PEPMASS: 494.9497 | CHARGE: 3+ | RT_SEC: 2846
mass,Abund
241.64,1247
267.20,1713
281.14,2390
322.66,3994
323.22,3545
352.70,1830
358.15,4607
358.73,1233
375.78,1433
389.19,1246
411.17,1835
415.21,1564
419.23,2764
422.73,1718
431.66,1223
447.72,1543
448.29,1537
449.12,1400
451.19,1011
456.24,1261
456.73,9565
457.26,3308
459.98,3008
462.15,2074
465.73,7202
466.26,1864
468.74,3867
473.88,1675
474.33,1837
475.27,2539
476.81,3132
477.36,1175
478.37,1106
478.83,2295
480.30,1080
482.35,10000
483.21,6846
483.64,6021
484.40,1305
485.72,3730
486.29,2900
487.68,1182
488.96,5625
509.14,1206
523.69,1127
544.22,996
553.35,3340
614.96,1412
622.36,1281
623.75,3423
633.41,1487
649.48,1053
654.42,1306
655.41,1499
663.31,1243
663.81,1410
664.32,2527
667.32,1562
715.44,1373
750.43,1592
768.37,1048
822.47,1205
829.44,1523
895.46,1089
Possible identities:
1. (+304.21)-NPQANTAPLPR 0.99
PTMs: a TMTpro tag on the N-terminus
Elemental formula: C58[13C]7H108N18[15N]2O19
Monoisotopic mass: 1481.8275 Da
Precursor error: -0.2 ppm
Share of listed intensity explained: 29%
Bond coverage: 5 of 10
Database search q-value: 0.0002
Protein: Uncharacterized protein (KY5_0425, A0A291Q1P0)
Species: Streptomyces formicae
Precursor neutral mass: 1481.827 Da
Order not shown by the fragments: P2-A4, P8-R11
Peak labels: 415.21 is b5++, 419.23 is b1, 456.73 is b6-H2O++, 465.73 is b6++, 482.35 is y4, 488.96 is prec-H2O+++, 553.35 is y5, 654.42 is y6, 715.44 is b4, 768.37 is y7, 829.44 is b5

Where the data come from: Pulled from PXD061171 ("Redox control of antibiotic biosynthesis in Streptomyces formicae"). The sample originates from Streptomyces formicae. Recorded for this sample: material: whole-cell biomass; medium: SFM agar; time: 5 days growth. The proteins underwent trypsin digestion. MS2 spectra: CID, acquired on Orbitrap Eclipse. Expect fragment mass errors of up to 0.5 m/z.